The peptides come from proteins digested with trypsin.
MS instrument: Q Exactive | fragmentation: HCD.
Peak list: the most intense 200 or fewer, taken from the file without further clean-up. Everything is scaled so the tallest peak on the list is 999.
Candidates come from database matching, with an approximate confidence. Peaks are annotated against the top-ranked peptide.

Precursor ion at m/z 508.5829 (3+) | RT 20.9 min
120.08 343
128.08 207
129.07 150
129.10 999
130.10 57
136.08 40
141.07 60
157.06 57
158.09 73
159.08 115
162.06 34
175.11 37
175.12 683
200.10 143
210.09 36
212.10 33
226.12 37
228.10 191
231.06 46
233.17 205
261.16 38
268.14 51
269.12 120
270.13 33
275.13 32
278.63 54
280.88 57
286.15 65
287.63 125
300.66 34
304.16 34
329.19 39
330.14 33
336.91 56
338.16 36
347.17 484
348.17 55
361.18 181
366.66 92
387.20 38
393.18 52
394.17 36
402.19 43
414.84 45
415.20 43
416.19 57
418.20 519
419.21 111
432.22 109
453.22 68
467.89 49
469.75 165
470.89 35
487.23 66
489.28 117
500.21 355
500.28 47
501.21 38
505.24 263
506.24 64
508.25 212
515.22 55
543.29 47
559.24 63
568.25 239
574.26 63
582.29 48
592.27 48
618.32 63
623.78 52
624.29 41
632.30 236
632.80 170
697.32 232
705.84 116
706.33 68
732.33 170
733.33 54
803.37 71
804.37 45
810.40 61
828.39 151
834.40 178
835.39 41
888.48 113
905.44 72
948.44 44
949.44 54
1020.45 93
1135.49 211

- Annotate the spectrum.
  y1 +R (175.12) | y2 +E (304.16) | y3 +G (361.18) | y4 +K (489.28) | y5 +E (618.32) | y7 +SE (834.40) | y8 +A (905.44) | y8^2 (453.22) | y10 +DD (1135.49) | y10^2 (568.25) | y11^2 +K (632.30) | y12^2 +F (705.84) | b2 +IF (261.16) | b10^2 (582.29) | y1-NH3 (158.09) | y2-H2O (286.15) | y5-H2O^2 (300.66) | y10-H2O^2 (559.24) | y11-NH3^2 (623.78) | y12-NH3^2 (697.32) | a2 (233.17) | imm. F (120.08) | y11-NH3^2 iso1 (624.29) | y11^2 iso1 (632.80) | y12^2 iso1 (706.33)

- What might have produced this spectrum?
  * IFKDDASEEKGER | near certain, 99%

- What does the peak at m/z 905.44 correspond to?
  m/z 905.44 is identified as y8, representing the last 8 residues (ASEEKGER), charge 1+.